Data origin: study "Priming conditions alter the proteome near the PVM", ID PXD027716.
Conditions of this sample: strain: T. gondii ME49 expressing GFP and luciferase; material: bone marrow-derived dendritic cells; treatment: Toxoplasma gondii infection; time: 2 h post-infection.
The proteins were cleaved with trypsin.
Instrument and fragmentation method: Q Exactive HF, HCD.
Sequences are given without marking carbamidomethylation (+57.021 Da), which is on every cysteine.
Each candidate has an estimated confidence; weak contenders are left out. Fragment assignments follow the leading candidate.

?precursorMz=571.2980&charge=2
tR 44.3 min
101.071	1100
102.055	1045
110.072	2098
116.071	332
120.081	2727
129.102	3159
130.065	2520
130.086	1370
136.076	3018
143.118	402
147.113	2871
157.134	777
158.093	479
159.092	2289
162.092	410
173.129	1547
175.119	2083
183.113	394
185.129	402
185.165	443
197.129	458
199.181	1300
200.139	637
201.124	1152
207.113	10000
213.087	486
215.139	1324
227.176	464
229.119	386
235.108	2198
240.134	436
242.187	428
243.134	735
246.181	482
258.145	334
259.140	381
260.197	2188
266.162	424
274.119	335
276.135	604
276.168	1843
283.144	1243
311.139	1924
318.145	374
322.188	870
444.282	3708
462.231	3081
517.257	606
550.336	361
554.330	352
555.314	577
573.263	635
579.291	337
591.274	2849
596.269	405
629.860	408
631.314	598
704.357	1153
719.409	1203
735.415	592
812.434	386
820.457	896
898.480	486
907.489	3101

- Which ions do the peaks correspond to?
  y1 = 147.113, y2 = 260.197, y4 = 444.282, y6 = 719.409, y7 = 820.457, y8 = 907.489, b2 = 235.108, y1-18 = 129.102, y1-17 = 130.086, y2-18 = 242.187, y5-18 = 554.330, y5-17 = 555.314, a2 = 207.113, imm(Q) = 101.071, imm(F) = 120.081

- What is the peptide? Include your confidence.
  SFSTFQPSLK - 0.99

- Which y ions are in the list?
  y1, y2, y4, y6, y7 and y8.

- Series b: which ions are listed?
  b2.